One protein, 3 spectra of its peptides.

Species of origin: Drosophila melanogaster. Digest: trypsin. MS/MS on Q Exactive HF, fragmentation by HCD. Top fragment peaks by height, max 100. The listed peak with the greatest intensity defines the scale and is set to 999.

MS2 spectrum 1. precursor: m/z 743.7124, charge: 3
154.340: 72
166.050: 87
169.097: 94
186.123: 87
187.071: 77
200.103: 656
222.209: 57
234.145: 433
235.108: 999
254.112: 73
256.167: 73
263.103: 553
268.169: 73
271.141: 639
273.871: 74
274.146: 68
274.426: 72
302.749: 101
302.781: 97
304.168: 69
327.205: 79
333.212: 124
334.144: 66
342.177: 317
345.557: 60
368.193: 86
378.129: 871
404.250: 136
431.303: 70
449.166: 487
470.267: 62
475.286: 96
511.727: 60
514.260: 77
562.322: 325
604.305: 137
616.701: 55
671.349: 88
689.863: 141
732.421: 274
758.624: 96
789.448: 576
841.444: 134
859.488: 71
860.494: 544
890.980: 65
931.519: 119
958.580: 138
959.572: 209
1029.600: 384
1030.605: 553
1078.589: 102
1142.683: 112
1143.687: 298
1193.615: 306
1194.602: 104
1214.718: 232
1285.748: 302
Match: DFDAVGFVK(cam)DFAAGGISAAVSK
Confidence: 90%
Other possibilities: none
Annotated peaks:
187.07,int(DA)
200.10,int(AAG)
234.15,y2
235.11,a2
263.10,b2
304.17,int(VGF)
333.21,y3
378.13,b3
404.25,y4
449.17,b4
475.29,y5
562.32,y6
689.86,y14^2+
732.42,y8
789.45,y9
841.44,y17^2+
860.49,y10
890.98,y18^2+
931.52,y11
1078.59,y12
1193.62,y13

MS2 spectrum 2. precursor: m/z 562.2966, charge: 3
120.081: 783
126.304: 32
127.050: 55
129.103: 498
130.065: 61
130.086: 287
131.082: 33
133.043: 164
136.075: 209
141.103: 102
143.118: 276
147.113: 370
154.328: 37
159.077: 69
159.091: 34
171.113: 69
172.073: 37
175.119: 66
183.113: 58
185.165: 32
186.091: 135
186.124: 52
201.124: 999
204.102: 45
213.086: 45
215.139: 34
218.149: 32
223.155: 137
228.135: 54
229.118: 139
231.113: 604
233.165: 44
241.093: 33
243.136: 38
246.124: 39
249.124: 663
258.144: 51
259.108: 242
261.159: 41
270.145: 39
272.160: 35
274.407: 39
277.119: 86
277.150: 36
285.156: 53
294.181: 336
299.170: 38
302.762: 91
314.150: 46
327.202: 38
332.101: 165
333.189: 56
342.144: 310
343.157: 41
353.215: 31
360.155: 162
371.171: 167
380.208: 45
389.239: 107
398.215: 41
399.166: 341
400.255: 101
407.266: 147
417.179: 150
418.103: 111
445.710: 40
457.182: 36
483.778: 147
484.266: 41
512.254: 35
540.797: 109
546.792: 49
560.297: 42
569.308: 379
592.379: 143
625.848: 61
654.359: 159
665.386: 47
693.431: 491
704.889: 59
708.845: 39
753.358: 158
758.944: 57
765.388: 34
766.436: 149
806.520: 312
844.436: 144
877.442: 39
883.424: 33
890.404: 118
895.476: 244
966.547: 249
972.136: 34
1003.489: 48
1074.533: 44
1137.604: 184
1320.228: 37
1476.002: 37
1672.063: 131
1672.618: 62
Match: EFTGLGNC(cam)LTK(cam)IFK
Confidence: 90%
Other possibilities: none
Annotated peaks:
120.08,imm F
129.10,y1-H2O
130.09,y1-NH3
131.08,int(TG-CO)
133.04,imm C(cam)
143.12,int(GL-CO)
147.11,y1
159.08,int(TG)
171.11,int(GL)
172.07,int(GN)
215.14,int(LT)
228.14,int(GLG)
233.17,int(IF-CO)
249.12,a2
259.11,b2-H2O
261.16,int(IF)
272.16,int(TGL)
277.12,b2
277.15,y2-NH3
285.16,int(LGN)
294.18,y2
332.10,int(GNC(cam))
360.16,b3-H2O
400.26,int(LTK(cam))
407.27,y3
417.18,b4-H2O
483.78,y7^2+
540.80,y8^2+
560.30,y9-H2O^2+
569.31,y9^2+
592.38,y4
625.85,y10^2+
654.36,y11^2+
693.43,y5
704.89,y12^2+
806.52,y6
966.55,y7
1137.60,y9

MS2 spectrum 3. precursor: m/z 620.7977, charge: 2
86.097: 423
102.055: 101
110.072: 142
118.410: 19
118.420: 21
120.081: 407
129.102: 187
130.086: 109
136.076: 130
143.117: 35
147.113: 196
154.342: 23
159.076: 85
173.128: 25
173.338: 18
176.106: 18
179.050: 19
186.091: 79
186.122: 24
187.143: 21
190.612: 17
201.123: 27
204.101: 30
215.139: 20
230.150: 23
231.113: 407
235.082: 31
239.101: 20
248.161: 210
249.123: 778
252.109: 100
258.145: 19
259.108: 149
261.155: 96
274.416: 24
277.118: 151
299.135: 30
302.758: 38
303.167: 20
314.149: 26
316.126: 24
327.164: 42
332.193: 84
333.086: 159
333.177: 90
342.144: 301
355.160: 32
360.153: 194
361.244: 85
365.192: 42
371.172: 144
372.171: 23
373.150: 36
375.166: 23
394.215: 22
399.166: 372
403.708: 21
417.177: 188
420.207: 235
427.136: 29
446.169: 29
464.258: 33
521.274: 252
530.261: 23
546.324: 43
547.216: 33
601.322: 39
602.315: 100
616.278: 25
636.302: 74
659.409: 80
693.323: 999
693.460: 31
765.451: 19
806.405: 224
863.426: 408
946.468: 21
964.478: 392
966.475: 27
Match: EFTGLGN(deam)C(cam)LTK
Confidence: 99%
Other possibilities: none
Annotated peaks:
86.10,imm L/I
102.06,a1
120.08,imm F
129.10,y1-H2O
130.09,y1-NH3
147.11,y1
159.08,int(TG)
187.14,int(LT-CO)
215.14,int(LT)
230.15,y2-H2O
248.16,y2
249.12,a2
259.11,b2-H2O
277.12,b2
333.09,int(GN(deam)C(cam))
360.15,b3-H2O
361.24,y3
403.71,y7^2+
417.18,b4-H2O
446.17,int(LGN(deam)C(cam))
521.27,y4
530.26,b5-H2O
636.30,y5
693.32,y6
806.41,y7
863.43,y8
946.47,y9-H2O
964.48,y9

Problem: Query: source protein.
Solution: ADP,ATP carrier protein (sesB, Q26365).

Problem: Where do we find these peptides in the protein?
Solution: DFDAVGFVKDFAAGGISAAVSK (17-38), EFTGLGNCLTK (167-177), EFTGLGNCLTKIFK (167-180).

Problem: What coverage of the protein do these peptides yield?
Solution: 12% of the protein: 36 of 312 residues.